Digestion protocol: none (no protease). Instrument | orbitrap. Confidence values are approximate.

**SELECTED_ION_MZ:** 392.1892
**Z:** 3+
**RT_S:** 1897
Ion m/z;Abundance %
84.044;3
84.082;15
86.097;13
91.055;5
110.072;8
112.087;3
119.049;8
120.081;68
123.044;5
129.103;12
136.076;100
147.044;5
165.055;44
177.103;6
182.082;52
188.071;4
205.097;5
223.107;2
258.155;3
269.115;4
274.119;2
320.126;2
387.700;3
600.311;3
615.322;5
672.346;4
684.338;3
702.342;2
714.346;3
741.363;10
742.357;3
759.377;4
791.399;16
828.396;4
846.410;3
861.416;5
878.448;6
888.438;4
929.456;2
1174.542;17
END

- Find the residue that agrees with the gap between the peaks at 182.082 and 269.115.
  The step is 87.033; serine (S) has residue mass 87.032 and matches it.

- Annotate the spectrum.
  y1: 182.082
y2: 269.115
b2: 258.155
b5: 615.322
b6: 672.346
b8-18: 888.438
internal-GF-28: 177.103
internal-GF: 205.097
internal-DGF: 320.126
imm(K-17): 84.082
imm(R-17): 112.087
imm(F): 120.081
imm(Y): 136.076

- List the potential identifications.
  RTKNDGFSSY
Confidence: 0.95
Lower-ranked matches: none found

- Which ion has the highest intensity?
  The annotation at m/z 136.076 is imm(Y), which stands for the immonium ion of tyrosine.

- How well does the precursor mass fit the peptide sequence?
  Taking 392.1878 as the calculated m/z, the error equals +3.7 ppm.

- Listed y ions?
  y1 and y2.

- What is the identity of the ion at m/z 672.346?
  m/z 672.346 represents b6, namely the first 6 residues (RTKNDG), charge 1+.